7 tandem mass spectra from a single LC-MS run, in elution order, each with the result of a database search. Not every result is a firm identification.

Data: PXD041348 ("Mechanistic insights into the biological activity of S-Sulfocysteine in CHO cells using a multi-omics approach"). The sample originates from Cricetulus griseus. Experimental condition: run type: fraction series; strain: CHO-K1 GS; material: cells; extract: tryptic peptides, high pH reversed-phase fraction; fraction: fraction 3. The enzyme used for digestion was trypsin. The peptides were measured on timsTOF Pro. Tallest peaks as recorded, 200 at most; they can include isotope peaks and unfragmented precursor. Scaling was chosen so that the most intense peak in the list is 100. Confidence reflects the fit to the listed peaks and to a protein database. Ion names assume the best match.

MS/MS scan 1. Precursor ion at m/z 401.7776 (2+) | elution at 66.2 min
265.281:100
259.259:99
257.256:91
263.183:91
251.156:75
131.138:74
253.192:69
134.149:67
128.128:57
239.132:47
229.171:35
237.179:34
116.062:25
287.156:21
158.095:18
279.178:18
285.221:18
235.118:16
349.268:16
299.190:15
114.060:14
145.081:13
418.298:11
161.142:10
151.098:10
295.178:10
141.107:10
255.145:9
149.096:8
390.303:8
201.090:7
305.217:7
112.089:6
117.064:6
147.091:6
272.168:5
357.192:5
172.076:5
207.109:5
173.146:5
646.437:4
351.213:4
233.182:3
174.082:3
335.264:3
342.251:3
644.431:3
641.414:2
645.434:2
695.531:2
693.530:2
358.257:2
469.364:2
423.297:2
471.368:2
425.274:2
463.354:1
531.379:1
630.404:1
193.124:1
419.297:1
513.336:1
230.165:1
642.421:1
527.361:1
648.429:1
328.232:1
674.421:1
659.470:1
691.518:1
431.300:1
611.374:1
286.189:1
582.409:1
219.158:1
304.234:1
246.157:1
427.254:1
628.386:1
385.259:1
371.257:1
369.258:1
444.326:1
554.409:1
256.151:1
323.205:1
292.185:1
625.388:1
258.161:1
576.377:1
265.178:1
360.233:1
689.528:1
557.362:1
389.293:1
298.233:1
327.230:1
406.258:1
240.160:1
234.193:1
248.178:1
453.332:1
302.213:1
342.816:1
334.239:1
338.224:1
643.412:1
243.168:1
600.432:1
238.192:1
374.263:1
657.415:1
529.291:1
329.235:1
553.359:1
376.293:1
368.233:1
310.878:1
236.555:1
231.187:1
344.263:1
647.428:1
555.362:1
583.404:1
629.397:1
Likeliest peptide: no peptide assigned

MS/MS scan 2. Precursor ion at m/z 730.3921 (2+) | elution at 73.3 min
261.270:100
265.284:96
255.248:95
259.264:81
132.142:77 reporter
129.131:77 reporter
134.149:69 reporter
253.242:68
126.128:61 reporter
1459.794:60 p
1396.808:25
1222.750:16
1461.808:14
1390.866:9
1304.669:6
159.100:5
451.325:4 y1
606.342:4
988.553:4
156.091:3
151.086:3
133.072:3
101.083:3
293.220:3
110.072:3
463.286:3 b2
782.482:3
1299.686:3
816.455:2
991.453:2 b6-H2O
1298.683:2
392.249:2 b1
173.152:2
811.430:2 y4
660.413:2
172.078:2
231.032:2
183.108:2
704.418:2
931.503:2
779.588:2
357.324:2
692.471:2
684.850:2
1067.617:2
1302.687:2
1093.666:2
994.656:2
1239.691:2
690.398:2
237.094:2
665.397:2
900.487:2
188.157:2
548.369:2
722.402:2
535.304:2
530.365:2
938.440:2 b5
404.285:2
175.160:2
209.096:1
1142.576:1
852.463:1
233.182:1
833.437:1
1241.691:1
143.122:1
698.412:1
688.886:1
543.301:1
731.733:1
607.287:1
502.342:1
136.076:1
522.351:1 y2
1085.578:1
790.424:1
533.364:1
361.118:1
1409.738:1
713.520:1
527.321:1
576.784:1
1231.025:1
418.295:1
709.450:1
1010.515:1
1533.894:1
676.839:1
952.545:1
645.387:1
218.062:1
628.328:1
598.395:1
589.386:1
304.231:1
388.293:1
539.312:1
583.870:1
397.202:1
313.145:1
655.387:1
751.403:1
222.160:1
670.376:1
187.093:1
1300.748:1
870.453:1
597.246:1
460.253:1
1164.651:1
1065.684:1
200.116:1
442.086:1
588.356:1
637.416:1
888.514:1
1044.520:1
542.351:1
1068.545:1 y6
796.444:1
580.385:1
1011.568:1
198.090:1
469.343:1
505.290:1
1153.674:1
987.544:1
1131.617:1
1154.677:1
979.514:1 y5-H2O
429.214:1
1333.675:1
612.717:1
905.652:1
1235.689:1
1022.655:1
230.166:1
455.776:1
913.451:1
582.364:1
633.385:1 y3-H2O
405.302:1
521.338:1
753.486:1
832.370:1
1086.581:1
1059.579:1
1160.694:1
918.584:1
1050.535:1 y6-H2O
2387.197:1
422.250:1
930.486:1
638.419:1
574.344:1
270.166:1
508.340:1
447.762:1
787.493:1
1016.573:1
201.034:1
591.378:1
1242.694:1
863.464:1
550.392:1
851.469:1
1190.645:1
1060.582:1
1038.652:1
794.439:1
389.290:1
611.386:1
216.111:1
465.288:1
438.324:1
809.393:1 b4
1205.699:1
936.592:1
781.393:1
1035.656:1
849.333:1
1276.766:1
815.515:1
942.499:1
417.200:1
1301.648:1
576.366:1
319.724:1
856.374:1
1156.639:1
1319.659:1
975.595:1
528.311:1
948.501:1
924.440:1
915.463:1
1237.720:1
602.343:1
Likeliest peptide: (+304.21)-SAWC(+57.02)EAK(+304.21) (weak, 40%)

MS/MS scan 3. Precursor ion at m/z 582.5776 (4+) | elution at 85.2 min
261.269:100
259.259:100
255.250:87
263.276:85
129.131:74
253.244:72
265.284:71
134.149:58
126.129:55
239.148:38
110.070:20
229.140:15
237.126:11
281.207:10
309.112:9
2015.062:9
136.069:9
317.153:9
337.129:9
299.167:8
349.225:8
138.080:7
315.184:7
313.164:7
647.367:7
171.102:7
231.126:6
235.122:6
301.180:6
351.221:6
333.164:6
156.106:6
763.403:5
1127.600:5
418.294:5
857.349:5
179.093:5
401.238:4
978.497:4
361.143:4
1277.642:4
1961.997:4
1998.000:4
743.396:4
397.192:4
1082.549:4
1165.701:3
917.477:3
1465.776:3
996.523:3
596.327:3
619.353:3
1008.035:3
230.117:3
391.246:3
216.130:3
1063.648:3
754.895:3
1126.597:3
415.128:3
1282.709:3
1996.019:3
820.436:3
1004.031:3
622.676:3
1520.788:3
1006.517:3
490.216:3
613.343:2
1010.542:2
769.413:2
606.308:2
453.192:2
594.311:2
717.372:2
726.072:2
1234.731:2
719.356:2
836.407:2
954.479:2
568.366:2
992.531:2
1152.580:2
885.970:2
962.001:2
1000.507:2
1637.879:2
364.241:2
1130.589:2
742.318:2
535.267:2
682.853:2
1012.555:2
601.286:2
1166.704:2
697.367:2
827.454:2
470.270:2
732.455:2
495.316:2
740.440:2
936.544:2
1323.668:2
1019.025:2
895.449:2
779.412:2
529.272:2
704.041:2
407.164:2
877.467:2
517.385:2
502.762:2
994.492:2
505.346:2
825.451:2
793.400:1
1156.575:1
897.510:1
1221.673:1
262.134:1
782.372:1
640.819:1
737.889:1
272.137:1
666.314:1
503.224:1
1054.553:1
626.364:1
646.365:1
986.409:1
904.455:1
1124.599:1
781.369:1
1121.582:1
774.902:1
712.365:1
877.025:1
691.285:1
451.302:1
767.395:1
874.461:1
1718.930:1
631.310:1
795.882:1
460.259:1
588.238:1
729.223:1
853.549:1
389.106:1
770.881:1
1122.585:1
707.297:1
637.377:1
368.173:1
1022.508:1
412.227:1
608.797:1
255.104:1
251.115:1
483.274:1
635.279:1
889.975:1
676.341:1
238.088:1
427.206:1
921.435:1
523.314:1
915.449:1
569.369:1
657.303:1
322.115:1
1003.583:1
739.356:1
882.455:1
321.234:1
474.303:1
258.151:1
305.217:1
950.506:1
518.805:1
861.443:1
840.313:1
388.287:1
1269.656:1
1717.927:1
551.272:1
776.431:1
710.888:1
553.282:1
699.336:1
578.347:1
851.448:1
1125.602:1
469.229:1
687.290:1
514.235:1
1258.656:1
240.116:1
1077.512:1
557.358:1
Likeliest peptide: no peptide assigned

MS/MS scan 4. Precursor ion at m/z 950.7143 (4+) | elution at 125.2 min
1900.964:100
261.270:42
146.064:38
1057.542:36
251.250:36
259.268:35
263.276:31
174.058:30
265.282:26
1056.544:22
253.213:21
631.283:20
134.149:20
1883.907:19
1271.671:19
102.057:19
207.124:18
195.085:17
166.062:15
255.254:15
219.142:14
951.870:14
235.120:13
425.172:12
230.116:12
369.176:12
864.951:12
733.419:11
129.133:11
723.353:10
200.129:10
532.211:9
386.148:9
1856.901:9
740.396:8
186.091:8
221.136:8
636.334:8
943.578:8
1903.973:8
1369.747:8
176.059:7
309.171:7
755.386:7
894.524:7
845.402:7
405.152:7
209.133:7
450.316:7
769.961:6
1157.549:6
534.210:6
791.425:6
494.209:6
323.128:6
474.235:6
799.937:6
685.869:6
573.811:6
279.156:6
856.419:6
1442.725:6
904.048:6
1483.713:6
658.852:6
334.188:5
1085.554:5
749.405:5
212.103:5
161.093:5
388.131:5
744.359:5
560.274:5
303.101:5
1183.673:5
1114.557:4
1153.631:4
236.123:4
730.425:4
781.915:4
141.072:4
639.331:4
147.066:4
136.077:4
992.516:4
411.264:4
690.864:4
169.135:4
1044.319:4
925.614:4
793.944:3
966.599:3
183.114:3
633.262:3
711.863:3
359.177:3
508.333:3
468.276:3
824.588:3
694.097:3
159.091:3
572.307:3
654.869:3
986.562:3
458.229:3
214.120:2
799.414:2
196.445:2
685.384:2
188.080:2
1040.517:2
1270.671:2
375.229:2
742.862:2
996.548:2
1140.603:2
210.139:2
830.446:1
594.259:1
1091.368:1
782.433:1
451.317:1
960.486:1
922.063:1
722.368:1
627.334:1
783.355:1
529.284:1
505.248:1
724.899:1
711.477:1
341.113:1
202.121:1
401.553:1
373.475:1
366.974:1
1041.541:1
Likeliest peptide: unidentified

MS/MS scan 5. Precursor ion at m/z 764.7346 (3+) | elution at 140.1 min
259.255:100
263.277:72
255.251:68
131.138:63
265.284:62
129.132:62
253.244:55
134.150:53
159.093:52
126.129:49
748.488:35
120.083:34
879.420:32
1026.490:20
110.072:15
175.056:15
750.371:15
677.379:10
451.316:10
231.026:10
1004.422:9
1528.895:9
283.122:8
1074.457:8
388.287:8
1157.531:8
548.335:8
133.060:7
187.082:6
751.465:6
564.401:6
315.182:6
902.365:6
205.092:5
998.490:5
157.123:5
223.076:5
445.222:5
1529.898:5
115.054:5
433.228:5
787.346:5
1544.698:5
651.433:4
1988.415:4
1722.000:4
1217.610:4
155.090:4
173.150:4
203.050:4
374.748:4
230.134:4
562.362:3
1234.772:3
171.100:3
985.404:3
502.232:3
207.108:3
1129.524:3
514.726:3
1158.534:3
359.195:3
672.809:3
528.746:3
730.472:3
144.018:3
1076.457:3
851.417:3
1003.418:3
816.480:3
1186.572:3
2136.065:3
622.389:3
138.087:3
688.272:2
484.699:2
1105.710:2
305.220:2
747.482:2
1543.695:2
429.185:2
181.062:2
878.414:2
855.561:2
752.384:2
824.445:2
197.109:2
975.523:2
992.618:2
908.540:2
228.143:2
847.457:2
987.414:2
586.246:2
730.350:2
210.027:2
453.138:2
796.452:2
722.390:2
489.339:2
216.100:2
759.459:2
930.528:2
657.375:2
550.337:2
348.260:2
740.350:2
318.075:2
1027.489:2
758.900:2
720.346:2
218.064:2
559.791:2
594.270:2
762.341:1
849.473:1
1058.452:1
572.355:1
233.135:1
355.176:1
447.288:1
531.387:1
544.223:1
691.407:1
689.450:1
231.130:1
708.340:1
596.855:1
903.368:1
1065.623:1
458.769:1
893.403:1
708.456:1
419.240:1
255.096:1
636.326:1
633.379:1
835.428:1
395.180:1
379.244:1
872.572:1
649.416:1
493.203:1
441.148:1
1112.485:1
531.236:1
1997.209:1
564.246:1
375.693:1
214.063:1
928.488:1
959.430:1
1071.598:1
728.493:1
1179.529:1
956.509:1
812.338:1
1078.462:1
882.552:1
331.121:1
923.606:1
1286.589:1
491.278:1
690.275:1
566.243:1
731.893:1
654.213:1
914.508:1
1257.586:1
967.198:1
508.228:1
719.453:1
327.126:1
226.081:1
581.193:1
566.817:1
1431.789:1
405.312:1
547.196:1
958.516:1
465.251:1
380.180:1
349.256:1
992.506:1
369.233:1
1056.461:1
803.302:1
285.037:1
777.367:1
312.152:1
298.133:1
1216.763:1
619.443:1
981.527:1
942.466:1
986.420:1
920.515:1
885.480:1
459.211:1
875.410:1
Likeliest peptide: no peptide assigned

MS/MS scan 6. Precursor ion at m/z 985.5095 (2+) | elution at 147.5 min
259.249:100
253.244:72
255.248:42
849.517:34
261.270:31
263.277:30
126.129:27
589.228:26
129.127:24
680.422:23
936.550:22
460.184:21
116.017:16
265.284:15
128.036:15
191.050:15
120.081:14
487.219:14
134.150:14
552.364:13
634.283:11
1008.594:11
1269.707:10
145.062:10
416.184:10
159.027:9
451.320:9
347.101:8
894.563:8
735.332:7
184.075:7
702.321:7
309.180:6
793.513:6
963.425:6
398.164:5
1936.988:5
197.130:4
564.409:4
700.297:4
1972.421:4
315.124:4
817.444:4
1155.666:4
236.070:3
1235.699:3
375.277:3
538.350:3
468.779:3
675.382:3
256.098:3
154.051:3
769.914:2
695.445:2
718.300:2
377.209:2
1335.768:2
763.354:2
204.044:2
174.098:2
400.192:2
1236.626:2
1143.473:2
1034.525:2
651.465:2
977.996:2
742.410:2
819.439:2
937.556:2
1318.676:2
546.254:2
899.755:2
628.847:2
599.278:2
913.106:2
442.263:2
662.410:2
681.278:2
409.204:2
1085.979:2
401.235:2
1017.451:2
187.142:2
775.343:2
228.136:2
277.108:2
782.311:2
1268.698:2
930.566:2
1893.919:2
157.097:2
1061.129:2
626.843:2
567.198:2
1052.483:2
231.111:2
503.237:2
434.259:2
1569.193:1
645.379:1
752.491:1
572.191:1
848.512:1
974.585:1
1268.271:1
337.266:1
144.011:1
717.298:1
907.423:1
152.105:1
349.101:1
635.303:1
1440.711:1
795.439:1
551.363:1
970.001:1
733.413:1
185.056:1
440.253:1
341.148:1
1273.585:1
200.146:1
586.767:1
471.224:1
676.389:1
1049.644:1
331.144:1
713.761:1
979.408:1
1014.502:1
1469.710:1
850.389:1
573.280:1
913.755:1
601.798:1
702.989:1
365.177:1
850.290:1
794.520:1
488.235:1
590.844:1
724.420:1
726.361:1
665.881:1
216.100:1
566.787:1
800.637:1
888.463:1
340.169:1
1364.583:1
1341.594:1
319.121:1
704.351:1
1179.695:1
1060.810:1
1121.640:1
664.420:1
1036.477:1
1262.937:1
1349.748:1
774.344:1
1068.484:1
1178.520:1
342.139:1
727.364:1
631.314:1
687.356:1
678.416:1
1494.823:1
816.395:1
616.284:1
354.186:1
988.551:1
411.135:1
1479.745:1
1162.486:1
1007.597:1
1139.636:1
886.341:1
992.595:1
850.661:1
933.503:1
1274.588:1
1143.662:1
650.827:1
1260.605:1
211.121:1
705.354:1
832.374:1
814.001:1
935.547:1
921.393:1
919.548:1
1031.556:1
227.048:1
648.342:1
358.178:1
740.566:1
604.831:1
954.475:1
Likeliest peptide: no peptide assigned

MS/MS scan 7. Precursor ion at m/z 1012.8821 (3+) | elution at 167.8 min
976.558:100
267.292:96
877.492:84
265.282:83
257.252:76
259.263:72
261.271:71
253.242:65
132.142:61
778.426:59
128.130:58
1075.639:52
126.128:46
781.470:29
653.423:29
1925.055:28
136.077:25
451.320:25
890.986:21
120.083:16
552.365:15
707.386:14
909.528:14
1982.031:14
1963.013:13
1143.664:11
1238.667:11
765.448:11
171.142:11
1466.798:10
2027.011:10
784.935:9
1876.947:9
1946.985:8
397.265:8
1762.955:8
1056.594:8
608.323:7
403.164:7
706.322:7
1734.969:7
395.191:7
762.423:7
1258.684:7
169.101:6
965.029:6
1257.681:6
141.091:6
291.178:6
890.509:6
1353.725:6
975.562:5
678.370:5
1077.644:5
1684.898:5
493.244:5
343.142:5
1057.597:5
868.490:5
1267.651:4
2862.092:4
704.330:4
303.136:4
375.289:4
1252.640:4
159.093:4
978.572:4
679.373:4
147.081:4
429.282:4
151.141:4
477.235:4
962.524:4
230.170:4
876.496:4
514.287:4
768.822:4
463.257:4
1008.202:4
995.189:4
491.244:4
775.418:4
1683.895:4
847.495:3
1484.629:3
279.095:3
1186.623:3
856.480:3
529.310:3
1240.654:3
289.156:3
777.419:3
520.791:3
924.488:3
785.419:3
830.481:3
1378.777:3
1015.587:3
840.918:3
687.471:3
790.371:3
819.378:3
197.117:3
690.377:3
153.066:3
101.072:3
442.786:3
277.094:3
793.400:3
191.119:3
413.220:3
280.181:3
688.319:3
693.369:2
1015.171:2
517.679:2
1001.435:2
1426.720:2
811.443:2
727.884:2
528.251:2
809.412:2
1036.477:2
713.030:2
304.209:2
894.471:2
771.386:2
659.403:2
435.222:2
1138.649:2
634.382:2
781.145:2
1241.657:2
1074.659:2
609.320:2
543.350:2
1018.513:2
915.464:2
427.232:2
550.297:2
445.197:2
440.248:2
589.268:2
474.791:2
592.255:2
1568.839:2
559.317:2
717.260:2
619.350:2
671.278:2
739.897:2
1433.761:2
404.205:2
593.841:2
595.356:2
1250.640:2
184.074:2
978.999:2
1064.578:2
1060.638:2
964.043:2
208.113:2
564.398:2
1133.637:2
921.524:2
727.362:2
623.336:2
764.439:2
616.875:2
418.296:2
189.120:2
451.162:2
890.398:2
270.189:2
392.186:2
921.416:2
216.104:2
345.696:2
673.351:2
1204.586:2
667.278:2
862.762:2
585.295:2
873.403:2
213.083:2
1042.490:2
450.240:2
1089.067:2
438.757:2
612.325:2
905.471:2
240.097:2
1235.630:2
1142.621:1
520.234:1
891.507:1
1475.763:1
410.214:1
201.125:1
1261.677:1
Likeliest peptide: no reliable match
Part of the spectrum fits: (+304.21)-DSTVAVVVYDITNVNSFQQTTK(+304.21), 3+, precursor 1013.22. Ions: y1 451.320, y2 552.365, b3 608.323, b4 707.386, b5 778.426, y4 781.470, b6 877.492, y5 909.528, b7 976.558, y6 1056.594, b8 1075.639, y8 1257.681, b10 1353.725, b11 1466.798, y14 1963.013, b16 1982.031